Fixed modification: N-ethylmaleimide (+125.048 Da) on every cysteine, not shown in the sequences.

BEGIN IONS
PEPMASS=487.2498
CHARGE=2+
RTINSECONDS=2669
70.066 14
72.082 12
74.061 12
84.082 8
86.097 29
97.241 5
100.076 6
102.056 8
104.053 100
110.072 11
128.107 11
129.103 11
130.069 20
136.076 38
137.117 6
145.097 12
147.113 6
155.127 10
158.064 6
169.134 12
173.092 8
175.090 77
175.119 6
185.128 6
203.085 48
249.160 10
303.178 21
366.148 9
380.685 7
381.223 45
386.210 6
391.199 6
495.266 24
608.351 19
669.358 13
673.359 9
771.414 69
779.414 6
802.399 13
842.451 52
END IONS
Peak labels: 155.127 y1 | 381.223 y3 | 495.266 y4 | 608.351 y5 | 771.414 y6 | 386.210 y6++ | 842.451 y7 | 203.085 b2 | 366.148 b3 | 137.117 y1-H2O | 175.090 a2 | 391.199 int YIN | 70.066 Imm-P | 86.097 Imm-L/I | 102.056 Imm-E | 104.053 Imm-M | 136.076 Imm-Y
Likeliest peptide: MAYINPEK(+8) - 0.99
PTMs: a heavy SILAC label on K8
Elemental formula: C37[13C]6H68N8[15N]2O13S
Monoisotopic mass: 972.4830 Da
Error: +2.1 ppm
Share of listed intensity explained: 71%
Bond coverage: 6 of 7
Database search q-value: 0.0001
Source protein: Stress-induced-phosphoprotein 1 (Stip1, Q9VPN5)
Stretches of unproven order: P6-E7

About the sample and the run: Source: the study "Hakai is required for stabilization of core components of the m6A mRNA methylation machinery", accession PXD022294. Organism(s): Drosophila melanogaster. Experimental condition: strain: S2R+; material: cells; silac mix: Hakai knockdown (heavy) vs lacZ control knockdown (light), forward. Enzymatic digestion was performed using trypsin. Instrument: Q Exactive Plus, HCD.